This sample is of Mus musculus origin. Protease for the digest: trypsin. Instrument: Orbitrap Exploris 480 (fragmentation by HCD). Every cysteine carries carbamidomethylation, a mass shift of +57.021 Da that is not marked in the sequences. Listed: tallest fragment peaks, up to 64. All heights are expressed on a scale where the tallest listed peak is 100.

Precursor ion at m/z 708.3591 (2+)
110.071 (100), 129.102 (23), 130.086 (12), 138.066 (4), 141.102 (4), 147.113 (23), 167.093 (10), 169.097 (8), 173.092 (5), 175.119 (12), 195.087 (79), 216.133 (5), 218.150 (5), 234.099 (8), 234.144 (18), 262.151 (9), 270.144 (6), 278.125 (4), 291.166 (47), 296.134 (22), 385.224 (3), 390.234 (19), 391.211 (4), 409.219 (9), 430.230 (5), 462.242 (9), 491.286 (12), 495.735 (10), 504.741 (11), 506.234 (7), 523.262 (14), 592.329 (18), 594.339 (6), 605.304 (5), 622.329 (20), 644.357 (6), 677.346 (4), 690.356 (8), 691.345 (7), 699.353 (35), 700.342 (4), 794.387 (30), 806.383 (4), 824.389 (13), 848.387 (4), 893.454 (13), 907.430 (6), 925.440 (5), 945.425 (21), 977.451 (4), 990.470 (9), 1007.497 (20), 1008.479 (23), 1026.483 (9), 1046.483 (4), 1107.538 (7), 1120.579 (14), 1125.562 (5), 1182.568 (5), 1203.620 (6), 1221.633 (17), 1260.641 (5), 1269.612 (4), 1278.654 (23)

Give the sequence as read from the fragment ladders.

The precursor m/z of 708.3591 at charge 2+ translates to a neutral mass of 1414.704 Da.

We read the y series from the C-terminus, starting from water plus a proton (19.018):
y1 147.113: +128.095 = K
y2 234.144: +87.031 = S
y3 291.166: +57.022 = G
y4 390.234: +99.068 = V
y5 491.286: +101.052 = T
y6 592.329: +101.043 = T
y8 794.387: +202.058 = perhaps A + M, or D + S (order unknown)
y9 893.454: +99.067 = V
y10 1007.497: +114.043 = N
y11 1120.579: +113.082 = L/I
y12 1221.633: +101.054 = T
y13 1278.654: +57.021 = G
From the last y ion to the whole peptide (MH+): 137.06 = H

For the b series, read from the N-terminus and start from a proton (1.007):
b2 195.087: +194.080 = perhaps G + H (order unknown)
b3 296.134: +101.047 = T
b4 409.219: +113.085 = L/I
b5 523.262: +114.043 = N
b6 622.329: +99.067 = V
b8 824.389: +202.060 = perhaps A + M, or D + S (order unknown)
b9 925.440: +101.051 = T
b10 1026.483: +101.043 = T
b11 1125.562: +99.079 = V
b12 1182.568: +57.006 = G
b13 1269.612: +87.044 = S
What remains between the final b ion and the whole peptide (MH+, less water)? 128.09 = K

Reading, N- to C-terminus: HGTLNV<gap 202.060>TTVGSK (unresolved stretches are given as masses). L = Leu or Ile.

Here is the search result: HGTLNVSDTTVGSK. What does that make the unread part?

202.060: SD, 202.059 by calculation
Its calculated mass is 1414.705 Da, and the precursor gives 1414.704.

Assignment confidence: 99%
Marked peaks: imm H (110.07) | y1-H2O (129.10) | y1-NH3 (130.09) | y1 (147.11) | a2 (167.09) | b2 (195.09) | y2-H2O (216.13) | y2 (234.14) | b3-H2O (278.13) | y3 (291.17) | b3 (296.13) | y4 (390.23) | b4-H2O (391.21) | b4 (409.22) | y5 (491.29) | y10-NH3++ (495.74) | b10-H2O++ (504.74) | b5-NH3 (506.23) | b5 (523.26) | y6 (592.33) | a6 (594.34) | b6-NH3 (605.30) | b6 (622.33) | b7-H2O (691.35) | p-H2O++ (699.35) | y8 (794.39) | b8-H2O (806.38) | b8 (824.39) | y9 (893.45) | b9-H2O (907.43) | b9 (925.44) | y10-NH3 (990.47) | y10 (1007.50) | b10-H2O (1008.48) | b10 (1026.48) | b11-H2O (1107.54) | y11 (1120.58) | b11 (1125.56) | b12 (1182.57) | y12-H2O (1203.62) | y12 (1221.63) | y13-H2O (1260.64) | b13 (1269.61) | y13 (1278.65)